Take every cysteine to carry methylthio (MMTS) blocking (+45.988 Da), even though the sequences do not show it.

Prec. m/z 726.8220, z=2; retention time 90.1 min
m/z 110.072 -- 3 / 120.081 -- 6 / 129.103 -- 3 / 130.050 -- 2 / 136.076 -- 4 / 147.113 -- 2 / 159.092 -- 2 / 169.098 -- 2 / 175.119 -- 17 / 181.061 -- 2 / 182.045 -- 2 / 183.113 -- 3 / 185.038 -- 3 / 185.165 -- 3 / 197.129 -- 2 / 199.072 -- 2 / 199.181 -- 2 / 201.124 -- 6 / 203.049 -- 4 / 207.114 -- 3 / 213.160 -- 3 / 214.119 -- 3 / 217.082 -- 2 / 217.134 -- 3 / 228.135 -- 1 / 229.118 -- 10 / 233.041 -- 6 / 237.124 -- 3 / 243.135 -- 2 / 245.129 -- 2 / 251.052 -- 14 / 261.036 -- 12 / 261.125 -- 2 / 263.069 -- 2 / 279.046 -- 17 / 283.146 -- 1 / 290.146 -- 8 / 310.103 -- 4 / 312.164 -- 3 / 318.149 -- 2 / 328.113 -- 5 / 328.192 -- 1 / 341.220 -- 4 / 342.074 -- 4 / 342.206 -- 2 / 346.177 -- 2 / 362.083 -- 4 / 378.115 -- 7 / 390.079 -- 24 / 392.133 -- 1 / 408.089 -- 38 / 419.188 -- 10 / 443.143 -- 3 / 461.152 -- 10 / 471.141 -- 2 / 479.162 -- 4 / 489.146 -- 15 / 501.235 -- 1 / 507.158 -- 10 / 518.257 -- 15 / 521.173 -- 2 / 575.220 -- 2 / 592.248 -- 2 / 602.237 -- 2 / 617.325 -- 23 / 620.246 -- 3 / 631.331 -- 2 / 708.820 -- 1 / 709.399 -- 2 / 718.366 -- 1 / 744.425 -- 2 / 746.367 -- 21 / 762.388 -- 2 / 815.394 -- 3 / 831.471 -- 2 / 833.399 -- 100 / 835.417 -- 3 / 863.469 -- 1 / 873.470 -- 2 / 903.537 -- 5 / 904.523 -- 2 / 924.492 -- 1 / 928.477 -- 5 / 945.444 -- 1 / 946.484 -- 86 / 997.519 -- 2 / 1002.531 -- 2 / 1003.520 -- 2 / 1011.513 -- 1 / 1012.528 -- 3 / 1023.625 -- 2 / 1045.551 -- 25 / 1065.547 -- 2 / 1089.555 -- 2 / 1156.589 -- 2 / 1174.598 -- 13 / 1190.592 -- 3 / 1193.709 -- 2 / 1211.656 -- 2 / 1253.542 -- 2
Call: ECEVLSEVVEDR
Posterior probability: 99%
Molecular formula: C58H97N15O24S2 | Intensity explained: 75% | Cleavages seen: 10 of 11 | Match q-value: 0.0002 | Protein: Serine dehydratase-like (Sdsl, A0A6N3IN21) | Taxon: Rattus norvegicus | Neutral mass: 1451.629 Da
What each peak is:
y1: 175.119
int(LS-H2O): 183.113
int(VL-CO): 185.165
int(SE-H2O): 199.072
int(LS): 201.124
int(VL): 213.160
int(SE): 217.082
int(EV): 229.118
a2: 251.052
b2-H2O: 261.036
b2: 279.046
y2: 290.146
int(CEV): 378.115
b3-H2O: 390.079
b3: 408.089
y3: 419.188
a4: 479.162
b4-H2O: 489.146
y4-NH3: 501.235
b4: 507.158
y4: 518.257
a5: 592.248
b5-H2O: 602.237
y5: 617.325
b5: 620.246
y6: 746.367
y7-H2O: 815.394
y7: 833.399
y8-H2O: 928.477
y8: 946.484
y9: 1045.551
y10-H2O: 1156.589
y10: 1174.598

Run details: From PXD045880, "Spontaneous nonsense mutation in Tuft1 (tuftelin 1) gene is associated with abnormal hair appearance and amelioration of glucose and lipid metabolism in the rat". Source species: Rattus norvegicus. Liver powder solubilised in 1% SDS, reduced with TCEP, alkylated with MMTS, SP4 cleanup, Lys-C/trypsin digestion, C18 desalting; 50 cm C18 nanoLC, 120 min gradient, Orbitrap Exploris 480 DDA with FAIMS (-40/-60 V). Sample conditions: strain: BXH6 recombinant inbred; material: liver; genotype: wild type. Proteins were digested with trypsin. Instrument: Orbitrap Exploris 480; fragmentation: HCD.